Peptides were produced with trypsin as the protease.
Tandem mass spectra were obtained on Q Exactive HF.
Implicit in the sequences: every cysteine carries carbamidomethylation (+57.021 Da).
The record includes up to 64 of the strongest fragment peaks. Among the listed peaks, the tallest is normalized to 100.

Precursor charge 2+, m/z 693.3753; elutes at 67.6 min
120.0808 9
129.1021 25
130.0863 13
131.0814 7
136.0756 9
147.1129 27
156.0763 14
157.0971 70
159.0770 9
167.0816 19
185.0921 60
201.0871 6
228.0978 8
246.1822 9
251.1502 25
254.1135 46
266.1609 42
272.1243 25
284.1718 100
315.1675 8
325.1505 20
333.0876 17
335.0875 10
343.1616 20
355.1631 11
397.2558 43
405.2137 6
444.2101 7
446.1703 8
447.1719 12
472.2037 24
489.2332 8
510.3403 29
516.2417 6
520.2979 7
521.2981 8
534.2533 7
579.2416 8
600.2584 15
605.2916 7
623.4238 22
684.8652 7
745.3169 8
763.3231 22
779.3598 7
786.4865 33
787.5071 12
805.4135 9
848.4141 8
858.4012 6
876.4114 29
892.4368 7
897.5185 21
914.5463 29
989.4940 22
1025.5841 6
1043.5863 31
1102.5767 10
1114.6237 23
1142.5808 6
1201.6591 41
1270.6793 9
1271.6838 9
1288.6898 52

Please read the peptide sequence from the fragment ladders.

The precursor m/z of 693.3753 at charge 2+ translates to a neutral mass of 1384.736 Da.

y-ion series, C-terminus onward, starting at 19.018 (water plus a proton):
y1 147.1129: +128.0951 = K
y2 284.1718: +137.0589 = H
y3 397.2558: +113.0840 = L/I
y4 510.3403: +113.0845 = L/I
y5 623.4238: +113.0835 = L/I
y6 786.4865: +163.0627 = Y
y7 914.5463: +128.0598 = Q
y8 1043.5863: +129.0400 = E
y9 1114.6237: +71.0374 = A
y10 1201.6591: +87.0354 = S
y11 1288.6898: +87.0307 = S
MH+ exceeds the last y ion by 97.05, corresponding to P

The b series goes from the N-terminus, and its starting value is a proton (1.007):
b2 185.0921: +184.0848 = possibly P + S
b3 272.1243: +87.0322 = S
b4 343.1616: +71.0373 = A
b5 472.2037: +129.0421 = E
b6 600.2584: +128.0547 = Q
b7 763.3231: +163.0647 = Y
b8 876.4114: +113.0883 = L/I
b9 989.4940: +113.0826 = L/I
b10 1102.5767: +113.0827 = L/I
Mass difference, last b ion to MH+ minus H2O: 265.16 = possibly H + K

The matching peptide is PSSAEQYLIIHK; 1384.735 Da is its calculated mass. Telling L from I takes more than these masses.

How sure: 0.99
Assigned peaks:
m/z 147.11: y1 +K
m/z 284.17: y2 +H
m/z 397.26: y3 +I
m/z 510.34: y4 +I
m/z 623.42: y5 +L
m/z 786.49: y6 +Y
m/z 914.55: y7 +Q
m/z 1043.59: y8 +E
m/z 1114.62: y9 +A
m/z 1201.66: y10 +S
m/z 1288.69: y11 +S
m/z 185.09: b2 +PS
m/z 272.12: b3 +S
m/z 343.16: b4 +A
m/z 472.20: b5 +E
m/z 600.26: b6 +Q
m/z 763.32: b7 +Y
m/z 876.41: b8 +L
m/z 989.49: b9 +I
m/z 1102.58: b10 +I
m/z 129.10: y1-H2O
m/z 130.09: y1-NH3
m/z 266.16: y2-H2O
m/z 897.52: y7-NH3
m/z 1025.58: y8-H2O
m/z 1270.68: y11-H2O
m/z 167.08: b2-H2O
m/z 254.11: b3-H2O
m/z 325.15: b4-H2O
m/z 745.32: b7-H2O
m/z 858.40: b8-H2O
m/z 157.10: a2
m/z 315.17: a4
m/z 444.21: a5
m/z 848.41: a8
m/z 684.87: prec-NH3++
m/z 131.08: internal SA-CO
m/z 159.08: internal SA
m/z 201.09: internal AE
m/z 251.15: internal IH
m/z 405.21: internal QYL
m/z 534.25: internal EQYL
m/z 136.08: imm. Y
m/z 1271.68: y11-H2O 13C